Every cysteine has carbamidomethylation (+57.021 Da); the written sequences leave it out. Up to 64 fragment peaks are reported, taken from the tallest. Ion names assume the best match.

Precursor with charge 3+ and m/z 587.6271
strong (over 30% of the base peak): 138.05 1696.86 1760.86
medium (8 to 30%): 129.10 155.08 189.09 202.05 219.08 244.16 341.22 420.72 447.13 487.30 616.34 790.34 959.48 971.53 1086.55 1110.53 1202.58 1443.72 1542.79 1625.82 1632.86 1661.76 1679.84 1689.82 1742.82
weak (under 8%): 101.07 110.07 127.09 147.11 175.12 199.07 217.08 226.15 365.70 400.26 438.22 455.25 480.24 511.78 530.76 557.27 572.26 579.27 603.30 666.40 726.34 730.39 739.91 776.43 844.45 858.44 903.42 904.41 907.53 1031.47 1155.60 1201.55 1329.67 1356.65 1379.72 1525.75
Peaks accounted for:
| m/z | ion |
|---|---|
| 101.07 | imm Q |
| 129.10 | y1-H2O |
| 147.11 | y1 |
| 155.08 | b2-CH4SO |
| 219.08 | b2 |
| 226.15 | y2-H2O |
| 244.16 | y2 |
| 341.22 | y3 |
| 365.70 | y6 2+ |
| 455.25 | y4 |
| 726.34 | b7-CH4SO |
| 730.39 | y6 |
| 790.34 | b7 |
| 858.44 | y7 |
| 903.42 | b8 |
| 907.53 | y8-CH4SO |
| 971.53 | y8 |
| 1031.47 | b9 |
| 1086.55 | y9 |
| 1329.67 | y11 |
| 1356.65 | b12-CH4SO |
| 1379.72 | y12-CH4SO |
| 1443.72 | y12 |
| 1525.75 | y13-NH3 |
| 1542.79 | y13 |
| 1625.82 | y14-CH4SO |
| 1689.82 | y14 |
| 1760.86 | parent |
Putative peptide: AM(+15.99)VNKDDIQKM(+15.99)NPPK
ID confidence: secure, 99%
PTMs: oxidation on M2 and oxidation on M11 | Elemental formula: C73H125N21O25S2 | Error: -0.1 ppm | Bond coverage: 12 of 14 | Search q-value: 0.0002 | Protein: Myosin-10 (MYH10, P35580) | Position in protein: 69-83 | Taxon: Homo sapiens

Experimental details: Origin (species): Homo sapiens. The enzyme used for digestion was trypsin. Tandem mass spectra were obtained on Q Exactive. The software merged each recognised isotope cluster into one peak at charge 1.